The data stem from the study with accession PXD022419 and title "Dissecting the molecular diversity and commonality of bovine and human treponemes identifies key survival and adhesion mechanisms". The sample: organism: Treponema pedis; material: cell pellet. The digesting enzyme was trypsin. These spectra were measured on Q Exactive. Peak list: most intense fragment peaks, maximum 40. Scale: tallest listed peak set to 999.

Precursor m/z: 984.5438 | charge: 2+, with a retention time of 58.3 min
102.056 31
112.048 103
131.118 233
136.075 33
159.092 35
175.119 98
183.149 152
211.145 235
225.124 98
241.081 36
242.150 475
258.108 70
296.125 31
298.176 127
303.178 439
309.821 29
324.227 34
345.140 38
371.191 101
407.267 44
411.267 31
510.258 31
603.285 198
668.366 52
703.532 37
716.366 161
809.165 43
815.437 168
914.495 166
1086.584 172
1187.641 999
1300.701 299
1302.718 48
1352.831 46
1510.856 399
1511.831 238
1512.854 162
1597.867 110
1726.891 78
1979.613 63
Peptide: LQESPLITTAVVLGQDQR (prob. 99%)
Modified residues: none
Formula: C85H146N24O29
Calculated monoisotopic mass: 1967.0688 Da
Mass error: +2.2 ppm
Matched intensity: 78%
Cleavages seen: 12 of 17
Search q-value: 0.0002
From protein: AMP-binding protein (TPE_0470, S6A2U2)
Protein positions: 524-541
Order not fixed by the main ion series: L1-Q2, P5-L6, T9-A10, G14-D16
Fragment annotation: 175.12 y1 | 303.18 y2 | 603.29 y5 | 716.37 y6 | 815.44 y7 | 914.50 y8 | 1086.58 y10 | 1187.64 y11 | 1300.70 y12 | 1510.86 y14 | 1597.87 y15 | 242.15 b2 | 371.19 b3 | 668.37 b6 | 225.12 b2-NH3 | 183.15 int(PL-CO) | 211.15 int(PL) | 258.11 int(QE) | 298.18 int(SPL) | 324.23 int(PLI) | 345.14 int(QES) | 102.06 imm. E